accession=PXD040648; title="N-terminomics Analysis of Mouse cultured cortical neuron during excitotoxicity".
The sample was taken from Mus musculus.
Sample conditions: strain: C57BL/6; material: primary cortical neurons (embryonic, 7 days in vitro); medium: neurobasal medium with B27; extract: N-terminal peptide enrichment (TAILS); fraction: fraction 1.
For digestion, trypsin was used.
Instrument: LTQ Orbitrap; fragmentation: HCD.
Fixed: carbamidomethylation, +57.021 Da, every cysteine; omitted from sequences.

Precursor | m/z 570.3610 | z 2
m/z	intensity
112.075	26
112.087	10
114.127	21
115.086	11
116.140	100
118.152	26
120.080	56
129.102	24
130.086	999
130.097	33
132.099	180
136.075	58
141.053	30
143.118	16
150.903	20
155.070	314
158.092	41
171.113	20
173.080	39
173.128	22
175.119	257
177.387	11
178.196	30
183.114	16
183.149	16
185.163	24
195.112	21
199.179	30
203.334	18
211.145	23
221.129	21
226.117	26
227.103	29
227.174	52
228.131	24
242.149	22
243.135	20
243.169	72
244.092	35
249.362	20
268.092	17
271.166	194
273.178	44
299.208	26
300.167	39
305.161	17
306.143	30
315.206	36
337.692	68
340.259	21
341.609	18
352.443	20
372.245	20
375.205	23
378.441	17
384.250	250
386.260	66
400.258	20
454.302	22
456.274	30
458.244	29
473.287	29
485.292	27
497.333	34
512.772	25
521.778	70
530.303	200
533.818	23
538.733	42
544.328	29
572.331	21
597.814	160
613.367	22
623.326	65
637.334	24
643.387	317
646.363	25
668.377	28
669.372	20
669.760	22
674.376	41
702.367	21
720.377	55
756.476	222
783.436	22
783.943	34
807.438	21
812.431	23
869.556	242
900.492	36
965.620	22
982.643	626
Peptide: [Dimethyl]-ELLIIGGVAAR
Estimated confidence: 0.90
Elemental formula: C52H94N14O14 | Explained intensity: 58% | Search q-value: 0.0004 | Taxon: Mus musculus | Neutral mass: 1138.707 Da | Order taken from the database: G7-A10
Ions assigned: imm(R-NH3) = 112.087 | a1 = 130.086 | internal-IG-CO = 143.118 | y1-NH3 = 158.092 | internal-IG = 171.113 | y1 = 175.119 | internal-LL-CO = 199.179 | internal-LL = 227.174 | internal-VAA = 242.149 | a2 = 243.169 | b2 = 271.166 | y3-NH3 = 300.167 | internal-LLI = 340.259 | b3 = 384.250 | y5 = 473.287 | b4 = 497.333 | y6 = 530.303 | y7 = 643.387 | y8 = 756.476 | y9 = 869.556 | b10 = 965.620 | y10 = 982.643